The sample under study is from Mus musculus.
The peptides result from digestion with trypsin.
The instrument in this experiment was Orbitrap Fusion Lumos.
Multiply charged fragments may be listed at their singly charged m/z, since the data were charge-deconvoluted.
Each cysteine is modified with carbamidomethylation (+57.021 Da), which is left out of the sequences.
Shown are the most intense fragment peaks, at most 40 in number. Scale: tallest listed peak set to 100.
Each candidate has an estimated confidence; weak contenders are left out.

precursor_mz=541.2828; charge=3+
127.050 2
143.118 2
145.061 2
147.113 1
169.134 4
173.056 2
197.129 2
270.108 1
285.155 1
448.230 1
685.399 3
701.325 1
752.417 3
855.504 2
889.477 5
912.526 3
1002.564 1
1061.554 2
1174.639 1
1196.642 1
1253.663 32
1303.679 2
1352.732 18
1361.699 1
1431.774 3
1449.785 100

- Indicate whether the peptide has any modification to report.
  No, nothing to report.

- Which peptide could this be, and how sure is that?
  GDPVGGHIHSYLLEK 0.99

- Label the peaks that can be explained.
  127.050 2 ?
143.118 2 ?
145.061 2 a2
147.113 1 y1
169.134 4 internal-PV-CO
173.056 2 b2
197.129 2 internal-PV
270.108 1 b3
285.155 1 ?
448.230 1 internal-PVGGH
685.399 3 ?
701.325 1 ?
752.417 3 y6
855.504 2 ?
889.477 5 y7
912.526 3 ?
1002.564 1 y8
1061.554 2 ?
1174.639 1 ?
1196.642 1 y10
1253.663 32 y11
1303.679 2 ?
1352.732 18 y12
1361.699 1 ?
1431.774 3 y13-H2O
1449.785 100 y13